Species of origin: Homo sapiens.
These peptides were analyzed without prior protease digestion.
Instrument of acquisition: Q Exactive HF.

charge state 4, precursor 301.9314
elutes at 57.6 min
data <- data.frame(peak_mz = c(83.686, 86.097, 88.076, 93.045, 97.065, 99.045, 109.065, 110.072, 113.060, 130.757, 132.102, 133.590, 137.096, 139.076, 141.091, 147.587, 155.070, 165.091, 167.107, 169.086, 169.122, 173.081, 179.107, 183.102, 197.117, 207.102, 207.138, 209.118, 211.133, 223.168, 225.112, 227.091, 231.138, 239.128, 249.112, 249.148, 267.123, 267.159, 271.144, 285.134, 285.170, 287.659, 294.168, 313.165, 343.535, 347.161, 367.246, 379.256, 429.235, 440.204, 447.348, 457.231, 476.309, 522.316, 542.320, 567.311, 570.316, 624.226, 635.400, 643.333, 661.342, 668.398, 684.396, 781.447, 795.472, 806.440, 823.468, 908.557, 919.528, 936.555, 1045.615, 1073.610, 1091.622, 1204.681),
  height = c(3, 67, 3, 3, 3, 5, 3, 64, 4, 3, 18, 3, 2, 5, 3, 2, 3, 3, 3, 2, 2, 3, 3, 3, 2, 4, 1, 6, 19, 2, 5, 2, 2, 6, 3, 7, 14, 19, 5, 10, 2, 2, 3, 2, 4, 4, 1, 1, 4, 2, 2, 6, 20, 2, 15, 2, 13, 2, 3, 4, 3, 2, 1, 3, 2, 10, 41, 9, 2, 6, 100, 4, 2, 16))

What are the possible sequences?
HRYLPRLHL, probability 99%

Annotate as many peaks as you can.
132.102 = y1, 635.400 = y5, 294.168 = b2, 147.587 = b2²⁺, 457.231 = b3, 570.316 = b4, 823.468 = b6, 936.555 = b7, 1073.610 = b8, 139.076 = b2-NH3²⁺, 440.204 = b3-NH3, 806.440 = b6-NH3, 919.528 = b7-NH3, 429.235 = a3, 542.320 = a4, 795.472 = a6, 908.557 = a7, 1045.615 = a8, 367.246 = int(LPR), 86.097 = L/I immonium, 110.072 = H immonium

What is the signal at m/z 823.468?
The ion b6 gives the peak at m/z 823.468; it corresponds to the first 6 residues (HRYLPR), charge 1+.

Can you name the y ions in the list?
y1 and y5.

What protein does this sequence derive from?
MAX gene-associated protein (MGA, Q8IWI9), residues 198 to 206.

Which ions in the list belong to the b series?
b2, b3, b4, b6, b7 and b8.